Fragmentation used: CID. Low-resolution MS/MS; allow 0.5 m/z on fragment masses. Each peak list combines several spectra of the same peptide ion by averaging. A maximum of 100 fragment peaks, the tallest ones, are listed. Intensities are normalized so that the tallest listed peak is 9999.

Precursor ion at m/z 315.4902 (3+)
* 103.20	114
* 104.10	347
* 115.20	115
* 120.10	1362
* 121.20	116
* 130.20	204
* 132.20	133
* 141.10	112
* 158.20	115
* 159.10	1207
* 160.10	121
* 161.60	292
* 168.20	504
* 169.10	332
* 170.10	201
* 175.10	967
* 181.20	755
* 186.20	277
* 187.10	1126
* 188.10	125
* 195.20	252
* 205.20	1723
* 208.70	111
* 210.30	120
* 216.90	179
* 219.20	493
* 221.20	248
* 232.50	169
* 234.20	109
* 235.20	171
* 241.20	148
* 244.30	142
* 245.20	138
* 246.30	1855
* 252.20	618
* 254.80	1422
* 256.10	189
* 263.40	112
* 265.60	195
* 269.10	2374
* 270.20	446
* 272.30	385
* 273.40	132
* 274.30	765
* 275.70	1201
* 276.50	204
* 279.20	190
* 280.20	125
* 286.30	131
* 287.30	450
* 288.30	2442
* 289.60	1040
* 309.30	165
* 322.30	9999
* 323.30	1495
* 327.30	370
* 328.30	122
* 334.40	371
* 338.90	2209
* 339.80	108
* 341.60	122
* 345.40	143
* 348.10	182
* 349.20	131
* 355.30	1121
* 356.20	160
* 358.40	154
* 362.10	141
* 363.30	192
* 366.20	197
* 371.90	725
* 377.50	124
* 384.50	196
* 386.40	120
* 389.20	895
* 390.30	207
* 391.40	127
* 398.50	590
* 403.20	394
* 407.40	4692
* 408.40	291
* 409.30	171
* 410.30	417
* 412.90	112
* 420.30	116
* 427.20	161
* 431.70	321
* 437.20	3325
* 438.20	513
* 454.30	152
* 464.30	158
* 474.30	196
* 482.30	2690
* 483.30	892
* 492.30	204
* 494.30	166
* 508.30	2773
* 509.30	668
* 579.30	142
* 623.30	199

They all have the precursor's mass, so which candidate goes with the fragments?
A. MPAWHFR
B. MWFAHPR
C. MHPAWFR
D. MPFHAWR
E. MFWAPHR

Choice C, MHPAWFR.

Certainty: 99%
Ion assignments: immonium F 120.10, immonium W 159.10, y_1 175.10, b_4++ 219.20, y_3++ 254.80, b_2 269.10, y_2 322.30, y_5++ 338.90, y_6++ 407.40, b_4 437.20, b_4 M+1 438.20, y_3 508.30, y_3 M+1 509.30